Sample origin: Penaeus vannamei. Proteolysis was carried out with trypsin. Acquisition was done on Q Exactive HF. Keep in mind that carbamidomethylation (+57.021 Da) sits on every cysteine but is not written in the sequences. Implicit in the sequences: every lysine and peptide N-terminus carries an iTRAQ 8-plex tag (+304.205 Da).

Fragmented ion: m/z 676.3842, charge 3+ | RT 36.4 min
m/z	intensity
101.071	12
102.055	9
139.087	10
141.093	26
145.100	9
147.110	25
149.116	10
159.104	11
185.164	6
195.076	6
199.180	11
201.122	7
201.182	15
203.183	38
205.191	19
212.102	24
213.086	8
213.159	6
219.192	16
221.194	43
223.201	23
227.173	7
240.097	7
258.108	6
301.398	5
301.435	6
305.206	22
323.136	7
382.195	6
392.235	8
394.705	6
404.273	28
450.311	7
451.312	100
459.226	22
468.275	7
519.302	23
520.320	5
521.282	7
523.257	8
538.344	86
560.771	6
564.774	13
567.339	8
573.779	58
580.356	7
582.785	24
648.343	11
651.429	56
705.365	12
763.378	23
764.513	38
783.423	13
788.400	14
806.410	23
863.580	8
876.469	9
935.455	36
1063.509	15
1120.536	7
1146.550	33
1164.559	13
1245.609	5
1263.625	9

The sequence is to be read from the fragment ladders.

The precursor is at m/z 676.3842, its charge is 3+, and its neutral mass is 2026.131 Da.

y series from the C-terminal end, starting value H2O + H+ (19.018):
y1 451.312: +432.294 = K(+304.21)
y2 538.344: +87.032 = S
y3 651.429: +113.085 = L/I
y4 764.513: +113.084 = L/I
y5 863.580: +99.067 = V
Subtracting the last y ion from MH+: 1163.56 = a gap of unknown composition

Here is the b series, read from the N-terminus and starting from a proton (1.007):
b1 404.273: +403.266 = V with the terminal +304.21
b2 519.302: +115.029 = D
b3 648.343: +129.041 = E
b4 705.365: +57.022 = G
b5 806.410: +101.045 = T
b6 935.455: +129.045 = E
b7 1063.509: +128.054 = Q
b8 1164.559: +101.050 = T
b9 1263.625: +99.066 = V

The match is the peptide VDEGTEQTVILSK. Its calculated mass is 2026.141 Da. The mass differences alone cannot distinguish L from I.

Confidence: almost certain
Matched peaks:
m/z 101.071: immonium Q
m/z 102.055: immonium E
m/z 185.164: int. VI-28
m/z 199.180: int. IL-28
m/z 201.122: int. TV
m/z 213.159: int. VI
m/z 227.173: int. IL
m/z 240.097: int. EQ-18
m/z 258.108: int. EQ
m/z 404.273: b(1)
m/z 451.312: y(1)
m/z 519.302: b(2)
m/z 538.344: y(2)
m/z 648.343: b(3)
m/z 651.429: y(3)
m/z 705.365: b(4)
m/z 764.513: y(4)
m/z 788.400: b(5)-18
m/z 806.410: b(5)
m/z 863.580: y(5)
m/z 935.455: b(6)
m/z 1063.509: b(7)
m/z 1146.550: b(8)-18
m/z 1164.559: b(8)
m/z 1245.609: b(9)-18
m/z 1263.625: b(9)